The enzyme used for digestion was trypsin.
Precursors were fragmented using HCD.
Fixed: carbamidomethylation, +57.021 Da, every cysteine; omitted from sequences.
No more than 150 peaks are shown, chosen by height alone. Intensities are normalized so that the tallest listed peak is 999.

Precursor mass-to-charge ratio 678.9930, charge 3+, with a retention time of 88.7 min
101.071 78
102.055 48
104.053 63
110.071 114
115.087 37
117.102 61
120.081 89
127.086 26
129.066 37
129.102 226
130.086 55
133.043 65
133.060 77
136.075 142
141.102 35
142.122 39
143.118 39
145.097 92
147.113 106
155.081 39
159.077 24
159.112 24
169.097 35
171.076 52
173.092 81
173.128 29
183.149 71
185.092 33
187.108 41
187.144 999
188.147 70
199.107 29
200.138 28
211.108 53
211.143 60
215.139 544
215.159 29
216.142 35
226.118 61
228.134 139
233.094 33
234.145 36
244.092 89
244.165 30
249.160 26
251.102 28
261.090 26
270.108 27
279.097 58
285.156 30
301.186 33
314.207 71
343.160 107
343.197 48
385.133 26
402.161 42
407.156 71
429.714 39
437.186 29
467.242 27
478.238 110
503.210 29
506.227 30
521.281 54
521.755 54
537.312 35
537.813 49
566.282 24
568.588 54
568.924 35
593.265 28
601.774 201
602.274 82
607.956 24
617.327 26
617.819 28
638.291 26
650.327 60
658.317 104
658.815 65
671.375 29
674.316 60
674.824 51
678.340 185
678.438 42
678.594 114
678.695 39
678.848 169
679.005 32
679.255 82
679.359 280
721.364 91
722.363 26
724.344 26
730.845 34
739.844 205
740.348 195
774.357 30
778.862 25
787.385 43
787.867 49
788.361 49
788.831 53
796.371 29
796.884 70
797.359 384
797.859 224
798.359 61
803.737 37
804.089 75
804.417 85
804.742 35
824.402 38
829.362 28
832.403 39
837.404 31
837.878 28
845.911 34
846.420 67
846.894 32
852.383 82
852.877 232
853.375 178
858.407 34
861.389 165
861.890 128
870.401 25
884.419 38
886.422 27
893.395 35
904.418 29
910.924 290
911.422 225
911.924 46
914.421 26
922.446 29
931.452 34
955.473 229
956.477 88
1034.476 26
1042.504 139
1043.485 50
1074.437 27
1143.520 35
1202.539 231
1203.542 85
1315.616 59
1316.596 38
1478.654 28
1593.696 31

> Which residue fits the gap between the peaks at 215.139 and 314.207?
The spacing of 99.068 matches valine (V), whose residue mass is 99.068.

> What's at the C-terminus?
That is lysine (K).

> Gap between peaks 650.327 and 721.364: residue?
It works out to 71.037, which fits alanine (A) (residue mass 71.037).

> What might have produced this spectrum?
1. TIVQDYICSPHAESMRK (99%)

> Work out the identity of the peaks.
y1+ 147.11
y4+ 521.28
y5+ 650.33
y6+ 721.36
y7++ 429.71
y8+ 955.47
y8++ 478.24
y9+ 1042.50
y9++ 521.76
y10+ 1202.54
y10++ 601.77
y11+ 1315.62
y11++ 658.32
y12++ 739.84
y13+ 1593.70
y13++ 797.36
y14++ 861.39
y15++ 910.92
b2+ 215.14
b3+ 314.21
y1-H2O+ 129.10
y1-NH3+ 130.09
y10-NH3++ 593.27
y12-H2O++ 730.85
y14-H2O++ 852.38
y14-NH3++ 852.88
a2+ 187.14
internal-SP 185.09
internal-VQ-CO 200.14
internal-VQ 228.13
internal-QD 244.09
internal-DY-CO 251.10
internal-DY 279.10
internal-VQD 343.16
internal-QDY 407.16
internal-YIC 437.19
Imm-Q 101.07
Imm-E 102.06
Imm-M 104.05
Imm-H 110.07
Imm-C(cam) 133.04
Imm-Y 136.08
a2+ isotope 188.15
b2+ isotope 216.14
y10++ isotope 602.27
y11++ isotope 658.82
y6+ isotope 722.36
y12++ isotope 740.35
y13++ isotope 797.86
y13++ 2nd isotope 798.36
y14-NH3++ isotope 853.38
y14++ isotope 861.89
y15++ isotope 911.42
y15++ 2nd isotope 911.92
y8+ isotope 956.48
y10+ isotope 1203.54

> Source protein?
Ras-specific guanine nucleotide-releasing factor 2 (RASGRF2, O14827), residues 227 to 243.

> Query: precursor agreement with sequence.
That is an error of -4.5 ppm, since the calculated m/z is 678.9960.

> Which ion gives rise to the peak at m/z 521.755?
m/z: 521.755 | Ion: y9++ | Description: the last 9 residues (SPHAESMRK), charge 2+